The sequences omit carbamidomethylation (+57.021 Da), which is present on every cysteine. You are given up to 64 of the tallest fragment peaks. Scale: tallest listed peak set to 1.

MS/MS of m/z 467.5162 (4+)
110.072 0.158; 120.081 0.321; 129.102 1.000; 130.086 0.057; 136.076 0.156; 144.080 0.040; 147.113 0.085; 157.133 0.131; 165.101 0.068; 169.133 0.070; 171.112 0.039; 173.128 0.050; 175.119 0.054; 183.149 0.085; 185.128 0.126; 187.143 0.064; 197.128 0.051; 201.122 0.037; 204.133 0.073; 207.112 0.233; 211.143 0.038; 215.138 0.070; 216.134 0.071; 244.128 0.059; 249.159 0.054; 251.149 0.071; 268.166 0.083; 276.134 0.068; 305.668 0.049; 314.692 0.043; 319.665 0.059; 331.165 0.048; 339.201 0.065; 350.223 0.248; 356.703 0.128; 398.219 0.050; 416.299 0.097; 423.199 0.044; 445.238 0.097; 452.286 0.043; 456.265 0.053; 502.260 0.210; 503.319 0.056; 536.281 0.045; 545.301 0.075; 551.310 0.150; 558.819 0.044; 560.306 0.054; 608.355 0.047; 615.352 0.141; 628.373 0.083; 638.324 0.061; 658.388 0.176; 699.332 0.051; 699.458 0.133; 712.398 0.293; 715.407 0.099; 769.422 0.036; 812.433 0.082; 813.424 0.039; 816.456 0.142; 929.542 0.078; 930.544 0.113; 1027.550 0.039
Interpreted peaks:
110.072  immonium H
129.102  y1-H2O
130.086  y1-NH3
136.076  immonium Y
147.113  y1
204.133  y2
216.134  b2
268.166  int PLG
319.665  b6++
331.165  b3
356.703  y8++
423.199  int N[+0.9840]GIH
445.238  y5
456.265  y13+++
502.260  y6
551.310  y16+++
558.819  y11++
615.352  y7
638.324  b6
712.398  y8
1027.550  b9
Proposed peptide: SKN[+0.9840]GIHLYLKPLGPGSGK (probable)
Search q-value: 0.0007
Source protein: Cytochrome P450 4B1 (Cyp4b1, Q64462)
Position in protein: 494-511
Species: Mus musculus
Neutral mass: 1866.036 Da

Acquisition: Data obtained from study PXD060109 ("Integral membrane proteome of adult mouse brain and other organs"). This one is from Mus musculus. The sample: genotype: wild type; material: spleen; extract: integral membrane fraction (carbonate-extracted); time: adult. The sample was digested using trypsin.